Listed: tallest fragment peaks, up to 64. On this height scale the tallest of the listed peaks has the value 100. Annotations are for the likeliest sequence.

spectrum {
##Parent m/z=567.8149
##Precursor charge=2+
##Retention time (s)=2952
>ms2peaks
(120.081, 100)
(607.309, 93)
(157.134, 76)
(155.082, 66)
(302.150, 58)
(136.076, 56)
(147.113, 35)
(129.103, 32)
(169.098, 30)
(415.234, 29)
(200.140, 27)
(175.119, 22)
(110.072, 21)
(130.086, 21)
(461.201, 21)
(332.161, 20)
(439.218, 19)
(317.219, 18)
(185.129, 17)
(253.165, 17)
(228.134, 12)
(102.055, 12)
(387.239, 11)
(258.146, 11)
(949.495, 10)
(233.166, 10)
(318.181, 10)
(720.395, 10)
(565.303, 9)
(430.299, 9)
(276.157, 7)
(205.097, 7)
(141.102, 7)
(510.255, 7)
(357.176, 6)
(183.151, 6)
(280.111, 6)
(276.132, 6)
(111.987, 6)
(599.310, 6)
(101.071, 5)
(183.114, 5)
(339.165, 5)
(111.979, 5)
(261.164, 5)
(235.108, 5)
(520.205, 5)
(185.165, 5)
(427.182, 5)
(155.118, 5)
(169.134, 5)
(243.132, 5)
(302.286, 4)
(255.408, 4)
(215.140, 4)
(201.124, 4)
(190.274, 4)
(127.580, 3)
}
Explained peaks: 147.11 = y1; 276.16 = y2; 439.22 = y3; 510.26 = y4; 607.31 = y5; 720.40 = y6; 155.08 = b2; 302.15 = b3; 415.23 = b4; 129.10 = y1-H2O; 130.09 = y1-NH3; 258.15 = y2-H2O; 387.24 = a4; 141.10 = internal PA-CO; 169.10 = internal PA; 205.10 = internal GF; 235.11 = internal AY; 318.18 = internal GFL; 332.16 = internal PAY; 461.20 = internal PAYE; 102.06 = immonium E; 120.08 = immonium F; 136.08 = immonium Y
Leading candidate: PGFLIPAYEK
Chance of being right: 99%
Competing matches: none
Elemental formula: C56H83N11O14
Precursor error: +2.8 ppm
Backbone bonds with an ion: 8 of 9
Source protein: Flagellar filament outer layer protein (flaA, S6A3W7)
Observed mass: 1133.615 Da

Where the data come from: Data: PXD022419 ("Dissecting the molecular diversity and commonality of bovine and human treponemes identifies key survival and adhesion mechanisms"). Sample conditions: organism: Treponema pedis; material: cell pellet. The protein sample was treated with trypsin for digestion. The experiment used Q Exactive as its mass spectrometer.